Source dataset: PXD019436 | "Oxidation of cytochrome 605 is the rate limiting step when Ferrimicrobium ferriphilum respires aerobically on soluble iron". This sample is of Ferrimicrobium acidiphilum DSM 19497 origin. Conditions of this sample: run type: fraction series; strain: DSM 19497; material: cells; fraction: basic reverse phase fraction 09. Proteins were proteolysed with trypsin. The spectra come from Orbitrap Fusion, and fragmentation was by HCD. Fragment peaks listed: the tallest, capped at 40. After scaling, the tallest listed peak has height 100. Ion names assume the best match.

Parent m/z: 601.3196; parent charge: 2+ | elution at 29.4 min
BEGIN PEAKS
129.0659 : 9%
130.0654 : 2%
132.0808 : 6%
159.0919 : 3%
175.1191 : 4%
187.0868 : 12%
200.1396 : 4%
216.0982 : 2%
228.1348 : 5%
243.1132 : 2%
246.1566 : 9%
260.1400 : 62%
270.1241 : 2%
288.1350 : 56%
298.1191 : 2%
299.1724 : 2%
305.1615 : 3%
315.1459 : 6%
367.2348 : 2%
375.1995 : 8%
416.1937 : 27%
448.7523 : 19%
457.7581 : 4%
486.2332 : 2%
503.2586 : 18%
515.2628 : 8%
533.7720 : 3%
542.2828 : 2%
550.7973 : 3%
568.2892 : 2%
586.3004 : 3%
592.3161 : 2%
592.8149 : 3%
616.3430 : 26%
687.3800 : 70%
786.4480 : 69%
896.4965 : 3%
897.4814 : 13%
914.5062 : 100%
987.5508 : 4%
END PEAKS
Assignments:
- 175.1191: y1
- 246.1566: y2
- 375.1995: y3
- 503.2586: y4
- 616.3430: y5
- 687.3800: y6
- 786.4480: y7
- 914.5062: y8
- 457.7581: y8^2
- 550.7973: y9^2
- 288.1350: b2
- 416.1937: b3
- 515.2628: b4
- 586.3004: b5
- 486.2332: y4-17
- 896.4965: y8-18
- 897.4814: y8-17
- 448.7523: y8-18^2
- 542.2828: y9-17^2
- 270.1241: b2-18
- 568.2892: b5-18
- 260.1400: a2
- 592.3161: p-18^2
- 200.1396: internal-QV-28
- 228.1348: internal-QV
- 299.1724: internal-QVA
- 315.1459: internal-WQ
- 159.0919: imm W
Suggested sequence: TWQVALQEAR
ID confidence: 0.99
Other possibilities: nothing close
PTMs: none
Calculated monoisotopic mass: 1200.6251 Da
Explained intensity: 92%
Bonds covered: 9 of 9
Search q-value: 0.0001
Organism: Ferrimicrobium acidiphilum
Order taken from the database: none